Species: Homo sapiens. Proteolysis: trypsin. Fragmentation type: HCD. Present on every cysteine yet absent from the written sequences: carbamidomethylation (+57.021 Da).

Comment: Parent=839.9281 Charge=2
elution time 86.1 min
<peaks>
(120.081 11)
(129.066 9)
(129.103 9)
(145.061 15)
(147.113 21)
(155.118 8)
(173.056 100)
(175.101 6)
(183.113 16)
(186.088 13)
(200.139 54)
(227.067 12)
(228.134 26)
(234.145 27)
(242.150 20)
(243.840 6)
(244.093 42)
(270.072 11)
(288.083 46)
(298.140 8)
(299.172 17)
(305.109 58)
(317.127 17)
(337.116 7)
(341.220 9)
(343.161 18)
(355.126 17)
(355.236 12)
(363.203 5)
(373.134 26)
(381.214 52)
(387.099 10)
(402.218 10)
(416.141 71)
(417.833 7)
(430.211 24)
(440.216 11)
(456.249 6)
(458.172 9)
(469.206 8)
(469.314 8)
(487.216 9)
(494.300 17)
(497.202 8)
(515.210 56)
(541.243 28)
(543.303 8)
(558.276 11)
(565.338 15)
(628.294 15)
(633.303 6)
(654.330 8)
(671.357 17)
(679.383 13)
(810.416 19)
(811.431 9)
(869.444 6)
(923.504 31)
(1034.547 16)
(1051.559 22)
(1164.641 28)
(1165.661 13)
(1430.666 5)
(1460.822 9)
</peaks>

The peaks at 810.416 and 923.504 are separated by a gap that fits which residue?
The residue mass of leucine or isoleucine (L/I) is 113.084, which matches the gap of 113.088.

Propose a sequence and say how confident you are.
- [+43.0058]-EDQVIQLMNAIFSK (confidence 99%)

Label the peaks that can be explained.
173.056 b1; 416.141 b3; 515.210 b4; 200.139 int QV-CO; 381.214 y3; 288.083 b2; 244.093 int DQ; 923.504 y8; 1164.641 y10; 234.145 y2; 228.134 int QV; 430.211 int LMNA; 1051.559 y9; 147.113 y1; 242.150 int IQ; 810.416 y7; 343.161 int DQV; 299.172 int NAI; 317.127 int MNA; 494.300 y4; 565.338 y5; 145.061 a1; 628.294 b5; 679.383 y6; 186.088 int NA; 355.236 int IQL; 270.072 b2-H2O; 120.081 imm F; 129.103 y1-H2O; 341.220 int QVI; 487.216 a4; 497.202 b4-H2O; 869.444 b7; 456.249 int DQVI; 363.203 y3-H2O

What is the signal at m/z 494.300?
m/z 494.300, ion y4, the last 4 residues (IFSK), charge 1+.